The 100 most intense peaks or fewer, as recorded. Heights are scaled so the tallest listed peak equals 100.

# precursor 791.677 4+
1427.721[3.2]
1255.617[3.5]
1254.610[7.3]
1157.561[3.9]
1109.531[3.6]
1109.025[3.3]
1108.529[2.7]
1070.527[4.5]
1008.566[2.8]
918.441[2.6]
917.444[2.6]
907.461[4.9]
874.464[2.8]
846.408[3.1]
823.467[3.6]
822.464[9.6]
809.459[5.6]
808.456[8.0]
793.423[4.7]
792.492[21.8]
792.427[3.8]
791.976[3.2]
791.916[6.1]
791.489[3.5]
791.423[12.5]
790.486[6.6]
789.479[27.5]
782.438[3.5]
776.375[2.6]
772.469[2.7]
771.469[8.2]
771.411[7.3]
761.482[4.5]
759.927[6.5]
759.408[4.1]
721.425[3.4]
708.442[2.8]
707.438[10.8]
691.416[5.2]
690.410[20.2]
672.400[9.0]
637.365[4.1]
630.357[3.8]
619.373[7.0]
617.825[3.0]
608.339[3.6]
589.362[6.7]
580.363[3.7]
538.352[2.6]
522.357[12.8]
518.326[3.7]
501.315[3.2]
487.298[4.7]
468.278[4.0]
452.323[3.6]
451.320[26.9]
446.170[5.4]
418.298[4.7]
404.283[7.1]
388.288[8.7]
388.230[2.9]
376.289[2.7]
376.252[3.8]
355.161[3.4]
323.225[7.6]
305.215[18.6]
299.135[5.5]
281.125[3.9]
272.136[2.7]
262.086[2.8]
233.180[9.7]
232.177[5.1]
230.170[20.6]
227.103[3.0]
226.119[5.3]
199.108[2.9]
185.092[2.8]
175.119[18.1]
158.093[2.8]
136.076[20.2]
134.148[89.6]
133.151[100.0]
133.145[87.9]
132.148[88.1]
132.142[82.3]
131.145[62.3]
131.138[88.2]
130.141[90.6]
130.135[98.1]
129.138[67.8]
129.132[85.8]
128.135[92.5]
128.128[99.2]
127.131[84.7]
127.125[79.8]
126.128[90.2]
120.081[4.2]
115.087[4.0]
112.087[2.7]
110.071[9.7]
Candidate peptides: {"[TMTpro]-MK[TMTpro]K[TMTpro]NYMSNPSYNYEIVNR": "99%"}
Mods: a TMTpro tag on the N-terminus, a TMTpro tag on K2 and a TMTpro tag on K3
Chemical formula: C122[13C]21H226N30[15N]6O39S2
Bond coverage: 9 of 17
Taxon: Homo sapiens
Stretches of unproven order: M1-N8, V16-N17
Peaks accounted for:
175.119	y1
388.230	y3
501.315	y4
630.357	y5
793.423	y6
907.461	y7
1070.527	y8
1157.561	y9
1254.610	y10
637.365	b8+++
158.093	y1-NH3
272.136	y2-NH3
281.125	int. SNP-H2O
299.135	int. SNP
112.087	immonium R-NH3
136.076	immonium Y
305.215	intact tag
126.128	reporter
127.125	reporter
127.131	reporter
128.128	reporter
128.135	reporter
129.132	reporter
129.138	reporter
130.135	reporter
130.141	reporter
131.138	reporter
131.145	reporter
132.142	reporter
132.148	reporter
133.145	reporter
133.151	reporter
134.148	reporter
1255.617	y10 isotope

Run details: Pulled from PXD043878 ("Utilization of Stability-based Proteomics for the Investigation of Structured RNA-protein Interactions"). Source organism: Homo sapiens. Protein cleavage by trypsin. Instrument: Orbitrap Exploris 480; fragmentation: HCD.